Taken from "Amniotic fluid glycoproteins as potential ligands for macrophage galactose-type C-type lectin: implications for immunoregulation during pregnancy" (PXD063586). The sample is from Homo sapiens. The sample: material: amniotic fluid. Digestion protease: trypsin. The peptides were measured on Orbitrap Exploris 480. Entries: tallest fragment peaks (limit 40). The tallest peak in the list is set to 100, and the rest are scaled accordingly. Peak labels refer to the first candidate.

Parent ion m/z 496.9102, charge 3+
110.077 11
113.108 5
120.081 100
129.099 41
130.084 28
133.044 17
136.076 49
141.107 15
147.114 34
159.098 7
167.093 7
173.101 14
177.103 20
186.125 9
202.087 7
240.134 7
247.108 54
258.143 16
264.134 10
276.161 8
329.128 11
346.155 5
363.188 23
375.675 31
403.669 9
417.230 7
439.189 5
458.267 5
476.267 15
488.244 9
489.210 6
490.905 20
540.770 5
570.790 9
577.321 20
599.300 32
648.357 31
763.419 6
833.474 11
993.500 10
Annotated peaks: 147.114 y1, 363.188 y3, 476.267 y4, 577.321 y5, 648.357 y6, 833.474 y7, 993.500 y8, 570.790 y9^2, 599.300 y10^2, 130.084 y1-NH3, 258.143 y2-H2O, 458.267 y4-H2O, 264.134 a2, 490.905 precursor-H2O^3, 346.155 internal C[+57.0215]K[+57.0215], 120.081 imm F, 133.044 imm C(cam), 136.076 imm Y
Candidates:
1. QYGFC[+57.0215]K[+57.0215]ATLSEK (prob. 90%)
Mods: carbamidomethylation on C5 and carbamidomethylation on K6; Elemental formula: C65H101N17O21S; Mass error: +0.6 ppm; Explained intensity: 60%; Protein's organism: Homo sapiens; Observed mass: 1487.709 Da